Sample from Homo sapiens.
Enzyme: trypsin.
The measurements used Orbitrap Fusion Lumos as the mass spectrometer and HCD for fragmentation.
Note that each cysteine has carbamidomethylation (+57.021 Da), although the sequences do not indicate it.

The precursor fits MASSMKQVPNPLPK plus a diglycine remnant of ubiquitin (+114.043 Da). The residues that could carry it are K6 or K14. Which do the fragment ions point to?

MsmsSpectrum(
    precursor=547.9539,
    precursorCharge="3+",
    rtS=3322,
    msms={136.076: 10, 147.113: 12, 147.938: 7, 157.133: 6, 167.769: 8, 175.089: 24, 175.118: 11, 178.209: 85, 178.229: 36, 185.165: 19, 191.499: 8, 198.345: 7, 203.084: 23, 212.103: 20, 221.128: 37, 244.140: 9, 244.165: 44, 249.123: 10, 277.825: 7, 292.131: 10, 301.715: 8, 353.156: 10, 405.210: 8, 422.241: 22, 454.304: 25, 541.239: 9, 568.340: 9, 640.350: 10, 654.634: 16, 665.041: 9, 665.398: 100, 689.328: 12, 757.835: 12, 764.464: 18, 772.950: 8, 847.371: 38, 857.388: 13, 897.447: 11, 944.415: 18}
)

y2 at 244.165, y4 at 454.304 and y6 at 665.398: consistent with K6, not with K14. Modification site K6, peptide MASSMK(gg)QVPNPLPK.

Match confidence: 99%
Peak annotations:
ion	m/z
y6	665.398
y2	244.165
y4	454.304
a2	175.089
b2	203.084
internal PNPL	422.241
y7	764.464
y1	147.113
y5	568.340